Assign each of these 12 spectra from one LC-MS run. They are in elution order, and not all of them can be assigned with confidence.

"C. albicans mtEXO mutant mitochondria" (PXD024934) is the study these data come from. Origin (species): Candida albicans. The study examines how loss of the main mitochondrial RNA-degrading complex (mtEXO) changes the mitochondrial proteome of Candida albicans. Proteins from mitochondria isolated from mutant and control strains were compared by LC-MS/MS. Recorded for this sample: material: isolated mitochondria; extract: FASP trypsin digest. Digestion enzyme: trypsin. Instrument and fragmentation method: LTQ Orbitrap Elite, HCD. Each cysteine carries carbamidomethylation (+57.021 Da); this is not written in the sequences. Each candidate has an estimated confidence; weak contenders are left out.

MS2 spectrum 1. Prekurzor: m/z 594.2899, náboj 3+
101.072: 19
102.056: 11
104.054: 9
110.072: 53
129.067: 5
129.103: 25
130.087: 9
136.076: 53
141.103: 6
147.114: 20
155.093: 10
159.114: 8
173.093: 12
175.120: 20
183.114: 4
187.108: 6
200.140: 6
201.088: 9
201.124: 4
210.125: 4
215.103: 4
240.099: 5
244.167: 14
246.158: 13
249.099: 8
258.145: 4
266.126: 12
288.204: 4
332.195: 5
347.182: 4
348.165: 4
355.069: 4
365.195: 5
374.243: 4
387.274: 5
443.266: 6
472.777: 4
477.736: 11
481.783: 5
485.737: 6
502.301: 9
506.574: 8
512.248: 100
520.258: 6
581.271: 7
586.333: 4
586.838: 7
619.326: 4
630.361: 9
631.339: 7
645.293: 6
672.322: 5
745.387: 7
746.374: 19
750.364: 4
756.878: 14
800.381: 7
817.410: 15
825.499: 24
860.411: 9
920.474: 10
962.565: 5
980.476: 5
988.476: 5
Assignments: 147.114: y(1) +K, 374.243: y(3) +NI, 502.301: y(4) +Q, 631.339: y(5) +E, 746.374: y(6) +D, 817.410: y(7) +A, 980.476: y(8) +Y, 215.103: b(2) +VD, 672.322: b(6), 800.381: b(7) +Q, 129.103: y(1)-18, 130.087: y(1)-17, 187.108: a(2), 101.072: Imm-Q, 102.056: Imm-E, 136.076: Imm-Y
Putative peptide: VDKEAEQYADEQNIK via the M+1 peak, near certain, 99%

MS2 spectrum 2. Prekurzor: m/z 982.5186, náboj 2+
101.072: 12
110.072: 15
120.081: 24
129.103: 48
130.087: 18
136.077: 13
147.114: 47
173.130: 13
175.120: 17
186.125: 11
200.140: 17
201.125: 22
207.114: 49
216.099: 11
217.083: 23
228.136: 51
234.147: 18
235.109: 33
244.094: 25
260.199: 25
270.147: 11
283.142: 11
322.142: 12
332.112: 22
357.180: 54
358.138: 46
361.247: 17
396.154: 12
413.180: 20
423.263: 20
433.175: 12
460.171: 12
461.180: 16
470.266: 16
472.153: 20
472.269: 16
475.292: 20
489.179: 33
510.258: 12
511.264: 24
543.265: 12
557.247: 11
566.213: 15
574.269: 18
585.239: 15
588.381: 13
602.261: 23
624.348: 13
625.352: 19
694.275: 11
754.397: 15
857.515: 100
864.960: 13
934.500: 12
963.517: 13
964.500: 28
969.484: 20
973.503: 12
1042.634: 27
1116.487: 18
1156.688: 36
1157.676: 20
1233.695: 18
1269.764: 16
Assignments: 147.114: y(1) +K, 260.199: y(2) +I, 361.247: y(3) +T, 475.292: y(4) +N, 588.381: y(5) +L, 857.515: y(8) +PAT, 1042.634: y(10) +GK, 1156.688: y(11) +N, 1269.764: y(12) +L, 864.960: y(16)^2, 235.109: b(2) +SF, 322.142: b(3) +S, 566.213: b(5) +ED, 694.275: b(6) +Q, 129.103: y(1)-18, 130.087: y(1)-17, 433.175: b(4)-18, 207.114: a(2), 973.503: prec-17^2, 270.147: int(PAT), 332.112: int(SED), 357.180: int(DQL), 460.171: int(SEDQ), 101.072: Imm-Q, 120.081: Imm-F
Putative peptide: SFSEDQLNGKPATLNTIK via the M+1 peak, near certain, 99%

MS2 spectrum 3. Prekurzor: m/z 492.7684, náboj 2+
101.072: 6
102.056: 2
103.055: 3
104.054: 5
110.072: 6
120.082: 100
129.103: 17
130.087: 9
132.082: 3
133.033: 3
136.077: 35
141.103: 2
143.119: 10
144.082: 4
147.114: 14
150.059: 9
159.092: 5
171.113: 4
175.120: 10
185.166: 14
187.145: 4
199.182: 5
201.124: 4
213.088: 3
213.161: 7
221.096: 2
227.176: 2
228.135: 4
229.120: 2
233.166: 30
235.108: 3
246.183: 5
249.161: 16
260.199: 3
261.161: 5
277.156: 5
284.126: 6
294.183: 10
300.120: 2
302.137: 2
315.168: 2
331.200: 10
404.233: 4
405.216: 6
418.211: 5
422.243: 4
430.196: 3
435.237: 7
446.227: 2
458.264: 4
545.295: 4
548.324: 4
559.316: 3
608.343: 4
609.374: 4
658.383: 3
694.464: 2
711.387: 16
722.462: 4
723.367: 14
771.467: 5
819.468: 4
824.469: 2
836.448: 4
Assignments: 147.114: y(1) +K, 294.183: y(2) +F, 422.243: y(3) +Q, 608.343: y(5) +SV, 723.367: y(6) +D, 836.448: y(7) +L, 261.161: b(2) +FL, 129.103: y(1)-18, 130.087: y(1)-17, 277.156: y(2)-17, 404.233: y(3)-18, 405.216: y(3)-17, 233.166: a(2), 201.124: int(LD-28), 228.135: int(VQ), 229.120: int(LD), 284.126: int(DSV-18), 302.137: int(DSV), 315.168: int(SVQ), 430.196: int(DSVQ), 101.072: Imm-Q, 120.082: Imm-F
Putative peptide: FLDSVQFK via the M+1 peak, near certain, 99%

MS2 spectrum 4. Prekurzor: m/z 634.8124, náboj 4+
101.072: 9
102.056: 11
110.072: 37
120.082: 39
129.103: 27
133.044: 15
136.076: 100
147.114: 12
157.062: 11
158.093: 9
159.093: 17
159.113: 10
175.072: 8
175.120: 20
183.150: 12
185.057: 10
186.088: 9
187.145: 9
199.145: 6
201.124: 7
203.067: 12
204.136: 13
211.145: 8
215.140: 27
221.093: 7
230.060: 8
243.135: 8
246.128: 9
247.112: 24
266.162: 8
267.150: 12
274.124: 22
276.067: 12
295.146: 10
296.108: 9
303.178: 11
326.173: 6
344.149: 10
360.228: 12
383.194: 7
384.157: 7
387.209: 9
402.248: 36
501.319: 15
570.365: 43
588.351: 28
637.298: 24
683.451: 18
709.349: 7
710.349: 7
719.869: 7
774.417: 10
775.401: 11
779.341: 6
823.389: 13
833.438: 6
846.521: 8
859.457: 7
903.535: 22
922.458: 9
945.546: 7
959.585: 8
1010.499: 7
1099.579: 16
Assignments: 175.120: y(1) +R, 303.178: y(2) +Q, 402.248: y(3) +V, 501.319: y(4) +V, 588.351: y(5) +S, 774.417: y(7) +GE, 1099.579: y(10) +PLD, 276.067: b(2) +CD, 158.093: y(1)-17, 133.044: a(1), 326.173: int(PLD), 383.194: int(PLDG), 101.072: Imm-Q, 102.056: Imm-E, 110.072: Imm-H, 159.093: Imm-W
Putative peptide: CDWSHMLQLHKPLDGESVVQR via the M+1 peak, likely, 70% or CDWSHMLQ[Deamidated]LHKPLDGESVVQR, long shot, 15%

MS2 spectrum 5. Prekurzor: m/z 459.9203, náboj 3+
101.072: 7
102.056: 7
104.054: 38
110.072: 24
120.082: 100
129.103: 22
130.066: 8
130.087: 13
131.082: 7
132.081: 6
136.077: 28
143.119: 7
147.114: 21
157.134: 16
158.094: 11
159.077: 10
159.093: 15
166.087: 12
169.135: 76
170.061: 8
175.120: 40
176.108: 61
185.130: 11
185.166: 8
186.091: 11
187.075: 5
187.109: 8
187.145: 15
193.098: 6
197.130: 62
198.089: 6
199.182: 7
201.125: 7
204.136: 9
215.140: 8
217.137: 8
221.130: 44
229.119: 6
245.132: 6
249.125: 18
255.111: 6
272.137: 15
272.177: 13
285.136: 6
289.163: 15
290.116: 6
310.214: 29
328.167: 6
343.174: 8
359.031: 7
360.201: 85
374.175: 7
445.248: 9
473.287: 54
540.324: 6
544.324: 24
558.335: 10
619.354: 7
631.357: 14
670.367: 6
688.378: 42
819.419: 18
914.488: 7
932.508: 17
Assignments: 175.120: y(1) +R, 289.163: y(2) +N, 360.201: y(3) +A, 473.287: y(4) +L, 544.324: y(5) +A, 631.357: y(6) +S, 688.378: y(7) +G, 819.419: y(8) +M, 932.508: y(9) +L, 249.125: b(2) +FT, 445.248: b(4) +PV, 558.335: b(5) +L, 158.094: y(1)-17, 272.137: y(2)-17, 343.174: y(3)-17, 670.367: y(7)-18, 914.488: y(9)-18, 328.167: b(3)-18, 540.324: b(5)-18, 221.130: a(2), 131.082: int(SA-28), 157.134: int(AL-28), 159.077: int(SA), 169.135: int(PV-28), 185.130: int(AL), 197.130: int(PV), 217.137: int(LM-28), 245.132: int(LM), 310.214: int(PVL), 104.054: Imm-M, 120.082: Imm-F
Putative peptide: FTPVLMGSALANR via the M+1 peak, near certain, 99%

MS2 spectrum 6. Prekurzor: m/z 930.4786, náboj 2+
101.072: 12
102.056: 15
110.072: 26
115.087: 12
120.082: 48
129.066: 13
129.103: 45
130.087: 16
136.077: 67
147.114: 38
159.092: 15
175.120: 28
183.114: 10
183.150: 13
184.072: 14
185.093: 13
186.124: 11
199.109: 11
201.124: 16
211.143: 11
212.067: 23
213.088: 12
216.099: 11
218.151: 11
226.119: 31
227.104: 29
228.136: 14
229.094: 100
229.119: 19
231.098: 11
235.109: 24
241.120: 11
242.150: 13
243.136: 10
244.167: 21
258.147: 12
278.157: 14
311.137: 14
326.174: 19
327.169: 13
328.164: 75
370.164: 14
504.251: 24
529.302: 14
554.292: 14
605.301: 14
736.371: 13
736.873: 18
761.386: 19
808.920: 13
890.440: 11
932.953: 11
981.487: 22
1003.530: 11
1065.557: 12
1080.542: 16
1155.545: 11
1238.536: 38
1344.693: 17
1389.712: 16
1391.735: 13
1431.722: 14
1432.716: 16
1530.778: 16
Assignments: 147.114: y(1) +K, 278.157: y(2) +M, 504.251: y(4) +PE, 605.301: y(5) +T, 761.386: y(7) +GV, 890.440: y(8) +E, 1003.530: y(9) +L, 1344.693: y(12) +PMI, 1431.722: y(13) +S, 1530.778: y(14) +V, 229.094: b(2) +NN, 328.164: b(3) +V, 129.103: y(1)-18, 130.087: y(1)-17, 212.067: b(2)-17, 311.137: b(3)-17, 1080.542: b(10)-17, 258.147: int(GVT), 102.056: Imm-E, 1432.716: y(13) isotope
Putative peptide: NNVVSPMILEGVTPEMK via the M+2 peak, near certain, 99%

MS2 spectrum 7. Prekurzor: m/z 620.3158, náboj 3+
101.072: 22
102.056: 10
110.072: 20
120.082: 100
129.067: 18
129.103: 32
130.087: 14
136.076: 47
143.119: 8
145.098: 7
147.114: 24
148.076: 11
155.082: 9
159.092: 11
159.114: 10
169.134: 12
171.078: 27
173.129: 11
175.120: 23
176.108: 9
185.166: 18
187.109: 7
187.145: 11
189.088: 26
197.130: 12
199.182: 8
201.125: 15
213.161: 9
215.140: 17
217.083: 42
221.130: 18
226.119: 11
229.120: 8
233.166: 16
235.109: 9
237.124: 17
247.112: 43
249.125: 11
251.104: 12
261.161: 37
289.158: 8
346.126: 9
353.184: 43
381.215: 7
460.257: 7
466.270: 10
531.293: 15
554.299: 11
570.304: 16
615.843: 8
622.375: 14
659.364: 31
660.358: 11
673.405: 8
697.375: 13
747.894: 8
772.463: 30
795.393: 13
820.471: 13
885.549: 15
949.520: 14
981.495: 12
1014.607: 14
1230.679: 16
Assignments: 147.114: y(1) +K, 772.463: y(6), 885.549: y(7) +I, 1014.607: y(8) +E, 1230.679: y(10) +SE, 615.843: y(10)^2, 697.375: y(11)^2 +Y, 747.894: y(12)^2 +T, 217.083: b(2) +TD, 129.103: y(1)-18, 130.087: y(1)-17, 189.088: a(2), 346.126: int(SEE), 102.056: Imm-E, 120.082: Imm-F, 136.076: Imm-Y
Putative peptide: TDFTYSEEILNELRK via the M+1 peak, near certain, 99%

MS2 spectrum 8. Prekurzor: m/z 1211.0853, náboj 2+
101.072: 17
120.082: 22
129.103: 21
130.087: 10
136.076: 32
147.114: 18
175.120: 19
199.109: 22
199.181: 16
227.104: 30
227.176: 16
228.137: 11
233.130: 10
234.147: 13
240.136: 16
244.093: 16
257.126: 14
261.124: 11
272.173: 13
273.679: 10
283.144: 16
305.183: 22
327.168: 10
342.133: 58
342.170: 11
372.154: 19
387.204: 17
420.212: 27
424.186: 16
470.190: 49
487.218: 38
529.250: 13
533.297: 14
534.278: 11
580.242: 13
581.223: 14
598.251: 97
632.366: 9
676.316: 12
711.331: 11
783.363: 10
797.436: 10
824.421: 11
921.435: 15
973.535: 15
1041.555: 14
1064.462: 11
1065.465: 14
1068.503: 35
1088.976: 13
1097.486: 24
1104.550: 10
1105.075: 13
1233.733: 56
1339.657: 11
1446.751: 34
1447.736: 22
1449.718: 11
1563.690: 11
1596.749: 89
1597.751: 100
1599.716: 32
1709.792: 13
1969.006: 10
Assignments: 147.114: y(1) +K, 234.147: y(2) +S, 305.183: y(3) +A, 420.212: y(4) +D, 533.297: y(5) +I, 632.366: y(6) +V, 921.435: y(8) +CE, 1068.503: y(9) +F, 1339.657: y(12) +TAV, 1596.749: y(14) +PC, 1097.486: y(19)^2, 227.176: b(2) +IL, 824.421: b(7), 129.103: y(1)-18, 130.087: y(1)-17, 1088.976: y(19)-17^2, 1064.462: b(9)-17, 199.181: a(2), 342.133: int(PED), 372.154: int(DQQ), 470.190: int(PEDQ), 529.250: int(PCTAV), 598.251: int(PEDQQ), 676.316: int(PCTAVF), 101.072: Imm-Q, 120.082: Imm-F, 1065.465: b(9)-17 isotope, 1597.751: y(14) isotope
Putative peptide: ILPEDQQPCTAVFCEVIDASK via the M+1 peak, near certain, 99%

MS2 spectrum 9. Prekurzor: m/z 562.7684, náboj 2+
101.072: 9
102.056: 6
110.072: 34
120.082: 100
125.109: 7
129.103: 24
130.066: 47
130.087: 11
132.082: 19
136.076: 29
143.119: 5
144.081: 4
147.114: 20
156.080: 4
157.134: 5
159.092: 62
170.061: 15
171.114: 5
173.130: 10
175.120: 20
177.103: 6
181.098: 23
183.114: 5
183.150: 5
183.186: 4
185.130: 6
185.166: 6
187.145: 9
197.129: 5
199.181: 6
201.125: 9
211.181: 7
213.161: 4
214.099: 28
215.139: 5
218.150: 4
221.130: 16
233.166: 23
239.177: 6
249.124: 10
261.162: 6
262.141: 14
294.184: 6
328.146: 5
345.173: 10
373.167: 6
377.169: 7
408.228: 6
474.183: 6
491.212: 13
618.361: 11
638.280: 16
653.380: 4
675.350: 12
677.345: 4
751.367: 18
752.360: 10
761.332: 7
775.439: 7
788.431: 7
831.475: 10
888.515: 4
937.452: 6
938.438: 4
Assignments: 147.114: y(1) +K, 262.141: y(2) +D, 377.169: y(3) +D, 491.212: y(4) +N, 638.280: y(5) +F, 751.367: y(6) +L, 937.452: y(7) +W, 373.167: b(2) +WW, 129.103: y(1)-18, 130.087: y(1)-17, 474.183: y(4)-17, 345.173: a(2), 120.082: Imm-F, 159.092: Imm-W
Putative peptide: WWLFNDDK via the M+1 peak, near certain, 99%

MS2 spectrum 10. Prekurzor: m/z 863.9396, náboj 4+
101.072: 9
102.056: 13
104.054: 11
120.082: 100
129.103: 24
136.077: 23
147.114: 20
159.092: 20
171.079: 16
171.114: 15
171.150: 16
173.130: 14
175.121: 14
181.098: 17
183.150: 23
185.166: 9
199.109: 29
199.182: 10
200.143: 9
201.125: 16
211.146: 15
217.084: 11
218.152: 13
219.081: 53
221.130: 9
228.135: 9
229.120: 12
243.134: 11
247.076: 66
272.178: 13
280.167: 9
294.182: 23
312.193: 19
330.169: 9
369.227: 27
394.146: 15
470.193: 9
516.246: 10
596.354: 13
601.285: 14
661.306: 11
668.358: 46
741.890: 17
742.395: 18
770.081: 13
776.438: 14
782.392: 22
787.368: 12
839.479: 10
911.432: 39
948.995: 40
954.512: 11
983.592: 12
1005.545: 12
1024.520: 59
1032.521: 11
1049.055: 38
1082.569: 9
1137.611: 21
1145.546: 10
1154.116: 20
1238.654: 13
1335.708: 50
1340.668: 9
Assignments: 175.121: y(1) +R, 272.178: y(2) +P, 369.227: y(3) +P, 839.479: y(7), 954.512: y(8) +D, 948.995: y(17)^2, 1005.545: y(18)^2 +I, 1049.055: y(19)^2 +S, 1154.116: y(21)^2 +PI, 601.285: b(6), 787.368: b(7) +W, 470.193: b(5)-18, 102.056: Imm-E, 159.092: Imm-W
Putative peptide: N[Deamidated]GVSELWLDEPISIGDSALLEEKDDINKPPR via the M+2 peak, very likely, 90%

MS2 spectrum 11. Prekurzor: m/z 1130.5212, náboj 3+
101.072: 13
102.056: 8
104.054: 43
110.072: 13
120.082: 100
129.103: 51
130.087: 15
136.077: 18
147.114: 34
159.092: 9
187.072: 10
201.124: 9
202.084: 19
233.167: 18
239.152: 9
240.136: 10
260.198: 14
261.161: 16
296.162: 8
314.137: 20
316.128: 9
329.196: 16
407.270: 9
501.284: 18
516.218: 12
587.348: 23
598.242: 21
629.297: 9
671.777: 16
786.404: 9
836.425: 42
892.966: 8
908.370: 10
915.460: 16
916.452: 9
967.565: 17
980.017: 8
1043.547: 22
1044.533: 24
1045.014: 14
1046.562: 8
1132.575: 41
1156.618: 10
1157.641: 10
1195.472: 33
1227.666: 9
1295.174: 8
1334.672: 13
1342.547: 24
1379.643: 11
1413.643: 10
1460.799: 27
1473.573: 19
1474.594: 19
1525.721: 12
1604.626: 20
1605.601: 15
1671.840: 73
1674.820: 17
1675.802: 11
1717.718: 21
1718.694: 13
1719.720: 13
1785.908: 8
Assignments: 147.114: y(1) +K, 260.198: y(2) +L, 407.270: y(3) +F, 786.404: y(6) +ESY, 915.460: y(7) +E, 1043.547: y(8) +K, 1156.618: y(9) +L, 1227.666: y(10) +A, 1671.840: y(14), 836.425: y(14)^2, 892.966: y(15)^2 +L, 908.370: b(7), 1195.472: b(10) +TGE, 598.242: b(10)^2, 1342.547: b(11) +F, 671.777: b(11)^2, 1473.573: b(12) +M, 1604.626: b(13) +M, 1717.718: b(14) +L, 129.103: y(1)-18, 130.087: y(1)-17, 239.152: b(2)-18, 240.136: b(2)-17, 187.072: int(GE), 233.167: int(FL-28), 261.161: int(FL), 314.137: int(PTD), 516.218: int(PTDMA), 629.297: int(PTDMAL), 101.072: Imm-Q, 102.056: Imm-E, 104.054: Imm-M, 120.082: Imm-F, 136.077: Imm-Y
Putative peptide: KQYEDDETGEFMMLPTDMALKEESYFLK via the M+1 peak, near certain, 99%

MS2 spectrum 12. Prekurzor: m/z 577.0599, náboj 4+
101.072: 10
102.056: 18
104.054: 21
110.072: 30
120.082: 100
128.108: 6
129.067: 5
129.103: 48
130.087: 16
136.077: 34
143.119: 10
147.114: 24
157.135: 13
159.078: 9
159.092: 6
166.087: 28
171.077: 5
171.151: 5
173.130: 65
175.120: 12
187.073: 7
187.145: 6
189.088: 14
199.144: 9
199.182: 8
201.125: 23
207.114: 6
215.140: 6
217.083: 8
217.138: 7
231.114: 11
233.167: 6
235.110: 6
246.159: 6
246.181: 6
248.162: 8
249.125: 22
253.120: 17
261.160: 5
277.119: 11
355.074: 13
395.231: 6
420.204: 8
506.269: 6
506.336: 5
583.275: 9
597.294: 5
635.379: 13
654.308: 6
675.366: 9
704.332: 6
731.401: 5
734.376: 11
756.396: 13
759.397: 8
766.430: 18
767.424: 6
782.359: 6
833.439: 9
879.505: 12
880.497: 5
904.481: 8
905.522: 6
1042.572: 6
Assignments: 147.114: y(1) +K, 248.162: y(2) +T, 395.231: y(3) +F, 905.522: y(7), 201.125: b(2) +SL, 704.332: b(6), 129.103: y(1)-18, 130.087: y(1)-17, 173.130: a(2), 102.056: Imm-E, 104.054: Imm-M, 110.072: Imm-H, 120.082: Imm-F
Putative peptide: SLMKEDMEALIHHFLLFTK via the M+2 peak, very likely, 90%